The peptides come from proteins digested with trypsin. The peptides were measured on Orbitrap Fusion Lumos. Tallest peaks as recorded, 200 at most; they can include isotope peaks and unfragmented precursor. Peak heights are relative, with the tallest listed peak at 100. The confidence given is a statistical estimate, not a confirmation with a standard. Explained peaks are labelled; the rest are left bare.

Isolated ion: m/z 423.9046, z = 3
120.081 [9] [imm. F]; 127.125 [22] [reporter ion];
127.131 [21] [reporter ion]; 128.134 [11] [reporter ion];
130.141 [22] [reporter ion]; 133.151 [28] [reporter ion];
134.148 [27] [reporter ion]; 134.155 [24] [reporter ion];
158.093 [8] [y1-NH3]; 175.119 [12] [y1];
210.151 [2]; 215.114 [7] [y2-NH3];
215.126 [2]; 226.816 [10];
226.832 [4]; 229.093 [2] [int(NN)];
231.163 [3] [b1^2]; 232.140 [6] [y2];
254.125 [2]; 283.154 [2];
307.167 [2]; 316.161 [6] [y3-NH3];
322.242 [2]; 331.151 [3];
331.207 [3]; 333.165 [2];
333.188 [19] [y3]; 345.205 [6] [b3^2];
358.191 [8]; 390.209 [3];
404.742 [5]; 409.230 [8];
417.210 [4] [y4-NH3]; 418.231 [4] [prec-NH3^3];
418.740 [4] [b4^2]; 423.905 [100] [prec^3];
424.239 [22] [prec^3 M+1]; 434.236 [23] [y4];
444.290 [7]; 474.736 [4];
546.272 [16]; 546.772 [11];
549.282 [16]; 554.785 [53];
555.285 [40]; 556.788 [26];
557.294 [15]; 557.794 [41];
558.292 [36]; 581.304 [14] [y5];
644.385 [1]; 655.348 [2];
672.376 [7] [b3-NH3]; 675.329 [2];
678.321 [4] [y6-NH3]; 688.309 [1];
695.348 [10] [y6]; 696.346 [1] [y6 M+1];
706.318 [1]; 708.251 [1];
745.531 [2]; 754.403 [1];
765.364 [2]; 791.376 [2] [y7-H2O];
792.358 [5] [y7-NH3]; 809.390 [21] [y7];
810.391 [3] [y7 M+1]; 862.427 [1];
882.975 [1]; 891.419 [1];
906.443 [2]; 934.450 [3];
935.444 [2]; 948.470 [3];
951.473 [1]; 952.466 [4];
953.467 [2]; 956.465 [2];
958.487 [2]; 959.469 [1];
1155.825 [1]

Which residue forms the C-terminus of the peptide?
Residue: arginine (R).

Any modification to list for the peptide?
Modified: yes (a TMTpro tag on the N-terminus).

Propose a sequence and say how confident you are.
[+304.2071]-RNNFTTGR (0.99)

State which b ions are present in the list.
b1, b3 and b4.